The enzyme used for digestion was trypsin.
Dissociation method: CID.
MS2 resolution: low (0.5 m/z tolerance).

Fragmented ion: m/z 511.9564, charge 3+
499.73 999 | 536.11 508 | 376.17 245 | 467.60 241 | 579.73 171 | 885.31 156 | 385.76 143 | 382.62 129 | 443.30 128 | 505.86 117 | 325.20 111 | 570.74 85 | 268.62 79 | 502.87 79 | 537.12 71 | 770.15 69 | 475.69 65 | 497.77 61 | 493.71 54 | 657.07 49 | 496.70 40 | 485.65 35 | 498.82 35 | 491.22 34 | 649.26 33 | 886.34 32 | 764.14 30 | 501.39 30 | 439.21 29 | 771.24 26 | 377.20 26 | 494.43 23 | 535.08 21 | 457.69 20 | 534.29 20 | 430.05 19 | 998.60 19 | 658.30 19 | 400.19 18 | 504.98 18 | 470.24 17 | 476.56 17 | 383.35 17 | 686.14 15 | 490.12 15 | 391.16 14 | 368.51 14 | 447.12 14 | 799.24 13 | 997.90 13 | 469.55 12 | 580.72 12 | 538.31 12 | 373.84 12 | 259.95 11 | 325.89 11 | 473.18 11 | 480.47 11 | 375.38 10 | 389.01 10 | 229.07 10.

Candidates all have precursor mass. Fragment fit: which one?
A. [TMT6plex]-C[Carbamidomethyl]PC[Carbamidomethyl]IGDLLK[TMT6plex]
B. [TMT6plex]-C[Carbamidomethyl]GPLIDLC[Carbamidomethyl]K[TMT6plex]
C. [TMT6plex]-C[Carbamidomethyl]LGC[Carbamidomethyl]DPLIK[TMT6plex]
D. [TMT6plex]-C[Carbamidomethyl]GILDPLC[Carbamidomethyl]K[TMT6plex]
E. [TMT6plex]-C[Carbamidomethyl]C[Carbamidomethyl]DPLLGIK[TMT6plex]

The answer is B.

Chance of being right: 0.99
Annotated peaks: y1+ at 376.17; y2+ at 536.11; y2++ at 268.62; y3+ at 649.26; y3++ at 325.20; y4+ at 764.14; y4++ at 382.62; y5++ at 439.21; b4+ at 657.07; b5+ at 770.15; b5++ at 385.76; b6+ at 885.31; b6++ at 443.30; b7++ at 499.73; b8++ at 579.73; b8-H2O++ at 570.74; parent-H2O+++ at 505.86; y1+ M+1 at 377.20; y2+ M+1 at 537.12; b5+ M+1 at 771.24; b6+ M+1 at 886.34